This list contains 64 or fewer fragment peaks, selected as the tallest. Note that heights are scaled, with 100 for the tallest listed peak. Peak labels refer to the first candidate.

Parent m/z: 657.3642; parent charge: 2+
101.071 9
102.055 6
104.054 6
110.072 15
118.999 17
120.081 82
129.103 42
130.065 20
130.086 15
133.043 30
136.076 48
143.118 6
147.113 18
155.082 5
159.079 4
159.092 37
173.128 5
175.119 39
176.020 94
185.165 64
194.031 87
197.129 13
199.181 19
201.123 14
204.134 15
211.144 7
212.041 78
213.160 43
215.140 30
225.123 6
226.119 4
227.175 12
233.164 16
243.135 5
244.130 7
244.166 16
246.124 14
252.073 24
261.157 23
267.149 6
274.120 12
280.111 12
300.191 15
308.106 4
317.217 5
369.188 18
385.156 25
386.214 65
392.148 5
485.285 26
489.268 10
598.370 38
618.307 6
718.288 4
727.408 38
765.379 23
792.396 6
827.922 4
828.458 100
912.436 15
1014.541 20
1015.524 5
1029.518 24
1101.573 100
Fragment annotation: 175.119 is y1 +R; 386.214 is y3 +PN; 485.285 is y4 +V; 598.370 is y5 +I; 727.408 is y6 +E; 828.458 is y7 +T; 1014.541 is y8 +W; 1101.573 is y9 +S; 213.160 is b2 +VL; 300.191 is b3 +S; 369.188 is y3-NH3; 185.165 is a2; 102.055 is Imm-E; 159.092 is Imm-W
Rank 1: VLSWTEIVPNR
Confidence: 0.99
PTMs: none
Theoretical neutral mass: 1312.7139 Da
Error: -0.1 ppm
Bonds covered: 8 of 10
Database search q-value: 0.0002
Organism: Trypanosoma brucei
Precursor neutral mass: 1312.714 Da
Order not fixed by the main ion series: V1-L2, P9-N10

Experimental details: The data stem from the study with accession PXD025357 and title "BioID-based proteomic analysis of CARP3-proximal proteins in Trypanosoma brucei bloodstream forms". The sample was obtained from Trypanosoma brucei. Sample details: material: cells; time: bloodstream form. Digestion protease: trypsin. Instrument: Q Exactive. Peaks come from MaxQuant's processed lists, in which most multiply charged fragments are given as 1+.